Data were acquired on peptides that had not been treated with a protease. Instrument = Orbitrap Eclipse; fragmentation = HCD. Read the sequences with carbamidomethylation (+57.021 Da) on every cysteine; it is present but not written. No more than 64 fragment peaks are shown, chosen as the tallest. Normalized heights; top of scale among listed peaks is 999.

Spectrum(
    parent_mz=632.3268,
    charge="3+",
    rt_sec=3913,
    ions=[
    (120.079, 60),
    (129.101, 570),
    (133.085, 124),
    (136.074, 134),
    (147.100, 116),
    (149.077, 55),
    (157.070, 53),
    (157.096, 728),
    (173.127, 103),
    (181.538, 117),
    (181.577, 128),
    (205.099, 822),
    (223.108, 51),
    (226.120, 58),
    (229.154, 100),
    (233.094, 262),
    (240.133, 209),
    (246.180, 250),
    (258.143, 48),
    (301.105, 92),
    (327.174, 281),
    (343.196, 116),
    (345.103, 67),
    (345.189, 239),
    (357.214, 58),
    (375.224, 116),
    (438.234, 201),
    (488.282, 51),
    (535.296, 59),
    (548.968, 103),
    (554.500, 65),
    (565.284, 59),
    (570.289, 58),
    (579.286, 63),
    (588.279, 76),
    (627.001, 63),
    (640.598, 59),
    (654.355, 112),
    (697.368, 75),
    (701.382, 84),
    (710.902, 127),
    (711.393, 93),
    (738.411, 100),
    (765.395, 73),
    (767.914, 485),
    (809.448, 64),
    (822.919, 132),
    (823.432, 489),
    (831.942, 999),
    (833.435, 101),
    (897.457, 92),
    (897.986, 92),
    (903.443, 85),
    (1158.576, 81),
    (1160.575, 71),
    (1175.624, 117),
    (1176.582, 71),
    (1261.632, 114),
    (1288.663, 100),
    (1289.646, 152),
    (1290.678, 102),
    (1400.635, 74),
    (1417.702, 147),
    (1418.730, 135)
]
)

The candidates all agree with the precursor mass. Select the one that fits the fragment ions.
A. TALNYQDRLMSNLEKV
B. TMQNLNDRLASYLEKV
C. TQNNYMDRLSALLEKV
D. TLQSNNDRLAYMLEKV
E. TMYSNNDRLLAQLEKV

Option B, TMQNLNDRLASYLEKV. Count the b and y ions that match: 4 for A, 12 for B, 4 for C, 4 for D and 5 for E.

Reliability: firm, 99%
Peaks accounted for: 136.074 is imm Y; 205.099 is a2; 229.154 is y2-NH3; 233.094 is b2; 240.133 is EK-H2O internal; 246.180 is y2; 258.143 is EK internal; 357.214 is y3-H2O; 375.224 is y3; 570.289 is b10-H2O²⁺; 579.286 is b10²⁺; 588.279 is b5; 654.355 is y11²⁺; 710.902 is y12²⁺; 738.411 is y6; 767.914 is y13²⁺; 809.448 is y7; 823.432 is y14-NH3²⁺; 831.942 is y14²⁺; 897.457 is y15²⁺; 1175.624 is y10-H2O; 1290.678 is y11-NH3